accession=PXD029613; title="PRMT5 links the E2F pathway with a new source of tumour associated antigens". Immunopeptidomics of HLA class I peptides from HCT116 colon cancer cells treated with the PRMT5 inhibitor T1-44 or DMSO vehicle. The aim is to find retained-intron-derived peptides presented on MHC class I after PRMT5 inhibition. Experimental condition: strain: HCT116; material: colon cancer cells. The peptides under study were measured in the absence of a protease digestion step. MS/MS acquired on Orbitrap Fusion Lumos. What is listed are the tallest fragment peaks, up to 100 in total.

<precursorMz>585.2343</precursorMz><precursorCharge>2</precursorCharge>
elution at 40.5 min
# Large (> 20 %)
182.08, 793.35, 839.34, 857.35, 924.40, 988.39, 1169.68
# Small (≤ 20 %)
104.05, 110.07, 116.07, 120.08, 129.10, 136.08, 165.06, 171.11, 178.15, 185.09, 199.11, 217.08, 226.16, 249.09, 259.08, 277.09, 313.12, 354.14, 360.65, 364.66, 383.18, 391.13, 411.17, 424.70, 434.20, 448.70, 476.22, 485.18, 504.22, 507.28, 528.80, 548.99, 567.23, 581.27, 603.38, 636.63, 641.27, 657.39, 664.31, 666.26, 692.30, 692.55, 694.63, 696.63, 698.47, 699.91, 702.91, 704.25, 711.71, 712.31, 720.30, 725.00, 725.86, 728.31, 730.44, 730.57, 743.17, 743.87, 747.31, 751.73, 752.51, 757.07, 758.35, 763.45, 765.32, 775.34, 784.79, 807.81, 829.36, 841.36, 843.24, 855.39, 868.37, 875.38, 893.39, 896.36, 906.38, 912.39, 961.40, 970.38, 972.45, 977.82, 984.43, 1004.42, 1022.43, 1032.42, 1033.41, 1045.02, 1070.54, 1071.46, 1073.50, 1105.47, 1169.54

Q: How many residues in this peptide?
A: Peptide length = 9 residues.

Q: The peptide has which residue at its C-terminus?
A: Tyrosine, Y.

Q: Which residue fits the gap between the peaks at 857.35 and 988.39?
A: The gap amounts to 131.04; the matching residue is methionine (M) at residue mass 131.04.

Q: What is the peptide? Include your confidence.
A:
#1 M(ox)ENIHSEMY: confident, 99%

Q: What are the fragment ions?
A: y1 at 182.08, y2 at 313.12, y5 at 666.26, y7 at 893.39, y8 at 1022.43, b2 at 277.09, b3 at 391.13, b4 at 504.22, b5 at 641.27, b6 at 728.31, b6(2+) at 364.66, b7 at 857.35, b8 at 988.39, y7-H2O at 875.38, y8-H2O at 1004.42, b2-H2O at 259.08, b6-CH4SO at 664.31, b7-CH4SO at 793.35, b7-H2O at 839.34, b8-CH4SO at 924.40, b8-H2O at 970.38, a2 at 249.09, a4 at 476.22, a7 at 829.36, int. SE at 217.08, int. HSE at 354.14, int. HSEM at 485.18, immonium M at 104.05, immonium H at 110.07, immonium Y at 136.08